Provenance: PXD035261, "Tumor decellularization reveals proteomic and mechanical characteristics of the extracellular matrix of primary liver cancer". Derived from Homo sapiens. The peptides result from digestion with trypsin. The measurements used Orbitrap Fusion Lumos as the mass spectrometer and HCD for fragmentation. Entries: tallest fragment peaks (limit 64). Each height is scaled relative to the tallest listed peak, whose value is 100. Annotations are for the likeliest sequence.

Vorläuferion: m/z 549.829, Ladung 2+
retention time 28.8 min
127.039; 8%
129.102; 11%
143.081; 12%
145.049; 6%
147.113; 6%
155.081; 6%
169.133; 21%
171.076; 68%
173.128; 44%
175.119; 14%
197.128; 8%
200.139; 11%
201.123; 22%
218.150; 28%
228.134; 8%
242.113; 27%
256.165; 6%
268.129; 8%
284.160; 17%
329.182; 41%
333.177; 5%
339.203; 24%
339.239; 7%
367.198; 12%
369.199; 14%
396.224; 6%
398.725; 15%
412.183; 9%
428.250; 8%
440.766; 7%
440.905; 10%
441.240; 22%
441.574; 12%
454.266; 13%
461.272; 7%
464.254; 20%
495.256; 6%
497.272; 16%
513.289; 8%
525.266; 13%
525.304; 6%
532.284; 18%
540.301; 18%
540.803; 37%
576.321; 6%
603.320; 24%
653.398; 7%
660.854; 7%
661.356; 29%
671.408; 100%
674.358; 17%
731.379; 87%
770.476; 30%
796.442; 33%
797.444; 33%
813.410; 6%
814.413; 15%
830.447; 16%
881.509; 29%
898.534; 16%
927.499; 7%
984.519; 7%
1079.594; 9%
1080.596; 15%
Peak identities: 671.408 is y6 | 173.128 is a2 | 329.182 is b3 | 770.476 is y7 | 881.509 is b8 | 218.150 is y2 | 201.123 is b2 | 898.534 is y8 | 454.266 is PLKD internal | 129.102 is y1-H2O | 200.139 is y2-H2O | 428.250 is b4 | 440.766 is y8-H2O^2 | 339.239 is PLK internal | 461.272 is y4 | 653.398 is y6-H2O | 147.113 is y1 | 525.304 is b5 | 333.177 is y3
Candidate: SLQVPLKDAK [high]
PTMs: none | Calculated monoisotopic mass: 1097.6445 Da | Explained intensity: 34% | Cleavage: one end was not made by the enzyme